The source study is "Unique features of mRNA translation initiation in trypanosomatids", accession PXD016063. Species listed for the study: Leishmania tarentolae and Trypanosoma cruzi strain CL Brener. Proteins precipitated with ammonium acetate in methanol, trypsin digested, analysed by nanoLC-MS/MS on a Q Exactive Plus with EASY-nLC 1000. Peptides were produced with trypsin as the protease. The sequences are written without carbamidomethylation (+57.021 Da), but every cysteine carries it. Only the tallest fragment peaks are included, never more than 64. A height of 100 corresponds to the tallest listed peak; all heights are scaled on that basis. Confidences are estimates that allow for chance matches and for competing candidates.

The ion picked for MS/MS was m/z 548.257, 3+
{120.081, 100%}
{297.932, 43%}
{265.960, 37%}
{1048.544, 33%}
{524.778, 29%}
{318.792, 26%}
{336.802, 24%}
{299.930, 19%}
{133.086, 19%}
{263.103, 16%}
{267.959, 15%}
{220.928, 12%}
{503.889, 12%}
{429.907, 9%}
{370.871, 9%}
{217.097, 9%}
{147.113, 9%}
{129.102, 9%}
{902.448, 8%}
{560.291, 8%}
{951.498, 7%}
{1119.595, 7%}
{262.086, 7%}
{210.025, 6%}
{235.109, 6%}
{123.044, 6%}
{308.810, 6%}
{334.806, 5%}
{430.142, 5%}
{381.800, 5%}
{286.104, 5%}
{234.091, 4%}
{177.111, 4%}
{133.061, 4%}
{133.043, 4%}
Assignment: FDCTAPDFEKWVK
How sure: 90%
Chemical formula: C76H107N17O22S; Theoretical neutral mass: 1641.7497 Da; Bonds covered: 5 of 12; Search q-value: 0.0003; Order not fixed by the main ion series: F1-D2, C3-T4, D7-V12
Assigned peaks: 120.081 immonium F, 129.102 y1-18, 133.043 immonium C(cam), 147.113 y1, 234.091 int(CT-28), 235.109 a2, 262.086 int(CT), 263.103 b2, 524.778 y8(2+), 560.291 y9(2+), 951.498 y7, 1048.544 y8, 1119.595 y9